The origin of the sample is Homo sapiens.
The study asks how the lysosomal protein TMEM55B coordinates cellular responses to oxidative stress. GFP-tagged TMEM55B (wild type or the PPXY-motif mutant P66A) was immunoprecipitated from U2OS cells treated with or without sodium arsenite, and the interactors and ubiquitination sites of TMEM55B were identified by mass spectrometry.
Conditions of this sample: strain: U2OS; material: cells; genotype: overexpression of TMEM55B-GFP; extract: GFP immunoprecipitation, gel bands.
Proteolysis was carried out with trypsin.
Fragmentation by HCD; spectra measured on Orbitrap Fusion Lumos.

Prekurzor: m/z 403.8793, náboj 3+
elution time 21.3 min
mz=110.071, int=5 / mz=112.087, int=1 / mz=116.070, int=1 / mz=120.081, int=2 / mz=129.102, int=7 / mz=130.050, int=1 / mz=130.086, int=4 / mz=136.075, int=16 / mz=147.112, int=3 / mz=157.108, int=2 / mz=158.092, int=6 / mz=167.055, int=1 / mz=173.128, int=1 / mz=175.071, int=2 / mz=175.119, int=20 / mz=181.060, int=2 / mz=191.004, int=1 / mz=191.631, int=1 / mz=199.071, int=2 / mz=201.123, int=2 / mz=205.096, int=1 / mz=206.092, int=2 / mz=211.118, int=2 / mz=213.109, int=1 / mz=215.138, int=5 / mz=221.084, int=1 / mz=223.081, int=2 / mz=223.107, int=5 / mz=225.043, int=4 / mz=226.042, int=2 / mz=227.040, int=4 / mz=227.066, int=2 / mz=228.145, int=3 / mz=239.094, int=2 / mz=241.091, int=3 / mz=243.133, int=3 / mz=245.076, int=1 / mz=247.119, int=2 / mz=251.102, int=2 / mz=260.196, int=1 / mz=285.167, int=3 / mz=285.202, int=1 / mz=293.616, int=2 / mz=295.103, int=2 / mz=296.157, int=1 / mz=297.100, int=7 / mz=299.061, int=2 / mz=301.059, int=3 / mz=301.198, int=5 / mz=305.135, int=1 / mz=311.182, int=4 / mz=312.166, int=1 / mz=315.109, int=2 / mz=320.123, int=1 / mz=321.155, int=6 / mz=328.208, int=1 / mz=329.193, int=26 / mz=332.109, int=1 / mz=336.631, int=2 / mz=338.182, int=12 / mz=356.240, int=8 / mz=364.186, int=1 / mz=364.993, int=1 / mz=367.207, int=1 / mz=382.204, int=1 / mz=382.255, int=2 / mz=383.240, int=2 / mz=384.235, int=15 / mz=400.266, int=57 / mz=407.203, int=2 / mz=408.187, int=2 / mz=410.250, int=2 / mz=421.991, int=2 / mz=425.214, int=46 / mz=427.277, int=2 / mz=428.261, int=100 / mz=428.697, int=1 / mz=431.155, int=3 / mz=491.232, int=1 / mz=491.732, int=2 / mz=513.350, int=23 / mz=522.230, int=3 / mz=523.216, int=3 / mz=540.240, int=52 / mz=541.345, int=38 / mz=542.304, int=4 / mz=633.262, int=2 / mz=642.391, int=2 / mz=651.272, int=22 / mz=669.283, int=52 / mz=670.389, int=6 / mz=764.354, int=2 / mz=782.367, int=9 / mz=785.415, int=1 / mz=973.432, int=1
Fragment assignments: y1 = 175.119, y2 = 338.182, y3 = 425.214, y3++ = 213.109, y4 = 540.240, y5 = 669.283, y6 = 782.367, b2 = 228.145, b3 = 329.193, b4 = 428.261, b5 = 541.345, b6 = 670.389, b7 = 785.415, y1-H2O = 157.108, y1-NH3 = 158.092, y2-NH3 = 321.155, y3-H2O = 407.203, y3-NH3 = 408.187, y4-H2O = 522.230, y4-NH3 = 523.216, y5-H2O = 651.272, y6-H2O = 764.354, b2-NH3 = 211.118, b3-H2O = 311.182, b3-NH3 = 312.166, b4-H2O = 410.250, a3 = 301.198, a4 = 400.266, a5 = 513.350, a6 = 642.391, internal TV-CO = 173.128, internal TV = 201.123, internal LE-CO = 215.138, internal SY-CO = 223.107, internal ED-H2O = 227.066, internal LE = 243.133, internal ED = 245.076, internal SY = 251.102, internal EDS = 332.109, Imm-R-NH3 = 112.087, Imm-Y = 136.075
Possible peptides:
1) RATVLEDSYR	very strong
Elemental formula: C51H84N16O18
Calculated mass: 1208.6149 Da
Matched intensity: 81%
Bonds covered: 8 of 9
Taxon: Homo sapiens
Measured neutral mass: 1208.616 Da
Order not fixed by the main ion series: R1-A2